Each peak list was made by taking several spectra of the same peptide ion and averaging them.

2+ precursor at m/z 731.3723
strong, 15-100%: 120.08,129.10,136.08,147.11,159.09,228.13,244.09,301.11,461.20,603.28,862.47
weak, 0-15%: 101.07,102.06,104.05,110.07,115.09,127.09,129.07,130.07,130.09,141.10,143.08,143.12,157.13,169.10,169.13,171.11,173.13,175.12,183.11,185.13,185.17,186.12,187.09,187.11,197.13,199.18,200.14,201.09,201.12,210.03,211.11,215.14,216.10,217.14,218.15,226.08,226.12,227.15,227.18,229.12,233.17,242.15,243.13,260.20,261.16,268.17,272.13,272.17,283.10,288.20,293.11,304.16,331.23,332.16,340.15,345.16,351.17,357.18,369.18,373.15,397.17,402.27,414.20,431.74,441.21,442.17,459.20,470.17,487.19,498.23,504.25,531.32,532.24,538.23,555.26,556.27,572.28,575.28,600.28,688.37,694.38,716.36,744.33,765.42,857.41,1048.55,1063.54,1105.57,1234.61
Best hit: INEGWPAYEAALK - 99%
Molecular formula: C68H100N16O20
Theoretical neutral mass: 1460.7300 Da
Order not shown by the fragments: I1-N2
Fragment ions: 102.06 [immonium E], 115.09 [int. AA-CO], 129.10 [y1-H2O], 130.09 [y1-NH3], 136.08 [immonium Y], 141.10 [int. PA-CO], 143.08 [int. AA], 147.11 [y1], 157.13 [int. AL-CO], 159.09 [immonium W], 169.10 [int. PA], 185.13 [int. AL], 200.14 [a2], 201.09 [int. EA], 211.11 [b2-NH3], 216.10 [int. NE-CO], 226.08 [int. NE-H2O], 228.13 [b2], 244.09 [int. NE], 260.20 [y2], 272.13 [int. EAA], 283.10 [int. NEG-H2O], 293.11 [int. YE], 301.11 [int. NEG], 331.23 [y3], 332.16 [int. PAY], 340.15 [b3-NH3], 357.18 [b3], 373.15 [int. EGW], 397.17 [b4-NH3], 402.27 [y4], 414.20 [b4], 431.74 [y8^2+], 461.20 [int. PAYE], 487.19 [int. NEGW], 531.32 [y5], 532.24 [int. PAYEA], 572.28 [a5], 600.28 [b5], 603.28 [int. PAYEAA], 694.38 [y6], 765.42 [y7], 862.47 [y8], 1048.55 [y9], 1105.57 [y10], 1234.61 [y11]

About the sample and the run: Source species: Escherichia coli. Frag. method: HCD.